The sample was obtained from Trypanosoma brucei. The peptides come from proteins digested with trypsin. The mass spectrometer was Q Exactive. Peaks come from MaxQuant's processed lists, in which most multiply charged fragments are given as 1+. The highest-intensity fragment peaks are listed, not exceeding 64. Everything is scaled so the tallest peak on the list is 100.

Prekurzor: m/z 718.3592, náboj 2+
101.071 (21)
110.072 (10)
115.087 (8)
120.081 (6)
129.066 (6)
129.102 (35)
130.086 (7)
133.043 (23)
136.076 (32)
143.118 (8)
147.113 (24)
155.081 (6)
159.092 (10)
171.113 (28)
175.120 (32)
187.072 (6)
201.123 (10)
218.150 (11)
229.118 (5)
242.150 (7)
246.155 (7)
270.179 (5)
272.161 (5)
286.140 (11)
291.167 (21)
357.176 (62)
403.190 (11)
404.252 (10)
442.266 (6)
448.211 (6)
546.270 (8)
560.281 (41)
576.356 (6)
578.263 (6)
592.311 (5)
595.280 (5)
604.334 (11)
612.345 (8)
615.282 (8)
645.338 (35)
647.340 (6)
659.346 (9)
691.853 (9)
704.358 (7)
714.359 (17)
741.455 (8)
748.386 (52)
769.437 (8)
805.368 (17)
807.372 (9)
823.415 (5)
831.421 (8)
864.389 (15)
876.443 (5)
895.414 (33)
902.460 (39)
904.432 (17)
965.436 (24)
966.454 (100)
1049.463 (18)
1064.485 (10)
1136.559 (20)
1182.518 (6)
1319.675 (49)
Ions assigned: y1 +K at 147.113, y2 +A at 218.150, y6 at 604.334, y8 +GS at 748.386, y9 +M[Oxidation] at 895.414, y9++ at 448.211, y10 +A at 966.454, y12 +GI at 1136.559, b2 +AD at 187.072, b4 +IG at 357.176, y1-H2O at 129.102, y1-NH3 at 130.086, y2-NH3 at 201.123, y9-CH4SO at 831.421, y10-CH4SO at 902.460, a3 at 272.161, int GIA at 242.150, int DIG at 286.140
Top hit: ADIGIAM[Oxidation]GSGTEVAK
Chance of being right: 99%
Alternatives: none found
PTMs: oxidation on M7
Precursor error: +1.0 ppm
Protein match: Probable calcium-transporting ATPase (TBA1, P35315)
Location: 713-727
Protein's organism: Trypanosoma brucei